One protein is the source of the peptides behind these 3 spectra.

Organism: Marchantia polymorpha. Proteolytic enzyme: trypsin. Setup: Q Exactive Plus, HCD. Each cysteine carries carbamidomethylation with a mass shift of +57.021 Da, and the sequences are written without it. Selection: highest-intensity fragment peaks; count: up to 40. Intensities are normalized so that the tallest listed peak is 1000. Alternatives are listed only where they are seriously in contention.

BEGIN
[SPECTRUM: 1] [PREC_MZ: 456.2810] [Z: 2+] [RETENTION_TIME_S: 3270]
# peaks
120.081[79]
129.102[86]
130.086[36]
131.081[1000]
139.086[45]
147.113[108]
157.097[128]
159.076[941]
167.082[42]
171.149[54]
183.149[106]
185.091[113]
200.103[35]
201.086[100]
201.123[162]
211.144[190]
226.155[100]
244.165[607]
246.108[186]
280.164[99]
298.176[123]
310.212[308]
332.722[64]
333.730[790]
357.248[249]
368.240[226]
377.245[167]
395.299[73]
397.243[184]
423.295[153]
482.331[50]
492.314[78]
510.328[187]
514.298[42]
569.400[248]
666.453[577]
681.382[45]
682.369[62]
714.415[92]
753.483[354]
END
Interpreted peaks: 129.102 is y1-18; 130.086 is y1-17; 131.081 is a2; 147.113 is y1; 157.097 is internal-SP-28; 159.076 is b2; 167.082 is internal-SP-18; 183.149 is internal-PL-28; 185.091 is internal-SP; 211.144 is internal-PL; 226.155 is y2-18; 244.165 is y2; 246.108 is b3; 280.164 is internal-SPL-18; 298.176 is internal-SPL; 310.212 is internal-PLV; 333.730 is y6^2; 357.248 is y3; 368.240 is y7-18^2; 377.245 is y7^2; 397.243 is internal-SPLV; 423.295 is internal-PLVL; 569.400 is y5; 666.453 is y6; 753.483 is y7
Proposed peptide: SASPLVLPK - 0.99

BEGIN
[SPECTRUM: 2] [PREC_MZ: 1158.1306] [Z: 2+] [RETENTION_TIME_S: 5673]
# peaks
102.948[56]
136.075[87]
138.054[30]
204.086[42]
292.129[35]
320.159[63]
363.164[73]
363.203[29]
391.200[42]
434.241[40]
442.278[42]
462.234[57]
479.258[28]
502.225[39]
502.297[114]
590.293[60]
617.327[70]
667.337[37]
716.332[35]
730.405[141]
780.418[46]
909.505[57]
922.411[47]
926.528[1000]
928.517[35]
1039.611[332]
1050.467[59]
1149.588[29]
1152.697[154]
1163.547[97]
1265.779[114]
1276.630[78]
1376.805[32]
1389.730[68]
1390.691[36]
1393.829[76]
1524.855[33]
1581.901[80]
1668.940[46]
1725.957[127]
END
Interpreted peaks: 136.075 is Y immonium; 292.129 is internal-GYA; 320.159 is b3; 363.164 is internal-GYAA; 363.203 is a4; 391.200 is b4; 434.241 is a5; 462.234 is b5; 502.297 is y4; 590.293 is b6; 617.327 is y5; 667.337 is internal-PVLDNQ; 716.332 is b8-18; 730.405 is y6; 909.505 is y8-17; 922.411 is b10; 926.528 is y8; 1039.611 is y9; 1050.467 is b11; 1152.697 is y10; 1163.547 is b12; 1265.779 is y11; 1276.630 is b13; 1376.805 is y12-17; 1389.730 is b14; 1393.829 is y12; 1581.901 is y14; 1668.940 is y15; 1725.957 is y16
Proposed peptide: VGYAAQGSGMQLIIPVLDNQLK - 0.99

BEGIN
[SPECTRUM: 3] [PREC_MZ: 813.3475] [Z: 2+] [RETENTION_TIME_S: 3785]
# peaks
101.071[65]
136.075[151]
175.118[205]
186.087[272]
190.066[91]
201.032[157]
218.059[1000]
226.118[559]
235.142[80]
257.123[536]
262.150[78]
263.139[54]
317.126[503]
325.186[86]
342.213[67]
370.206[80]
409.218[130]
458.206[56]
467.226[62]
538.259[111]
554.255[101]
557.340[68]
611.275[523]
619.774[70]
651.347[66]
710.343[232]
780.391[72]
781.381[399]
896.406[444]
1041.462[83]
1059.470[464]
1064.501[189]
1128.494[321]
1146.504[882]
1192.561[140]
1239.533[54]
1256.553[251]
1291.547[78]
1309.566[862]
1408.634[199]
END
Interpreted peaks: 136.075 is Y immonium; 175.118 is y1; 190.066 is a2; 218.059 is b2; 235.142 is internal-VY-28; 263.139 is internal-VY; 317.126 is b3; 467.226 is y3; 554.255 is y4; 611.275 is y5; 710.343 is y6; 781.381 is y7; 896.406 is y8; 1041.462 is y9-18; 1059.470 is y9; 1128.494 is y10-18; 1146.504 is y10; 1291.547 is y11-18; 1309.566 is y11; 1408.634 is y12
Proposed peptide: GCVYSYDAVGSYER - 0.99

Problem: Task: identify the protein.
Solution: Proteasome subunit beta (AXG93_154s1130, A0A176VI70).

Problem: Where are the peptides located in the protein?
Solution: GCVYSYDAVGSYER (141-154), VGYAAQGSGMQLIIPVLDNQLK (155-176), SASPLVLPK (177-185).

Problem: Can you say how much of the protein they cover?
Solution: Coverage: 45 of 239 residues, 19%.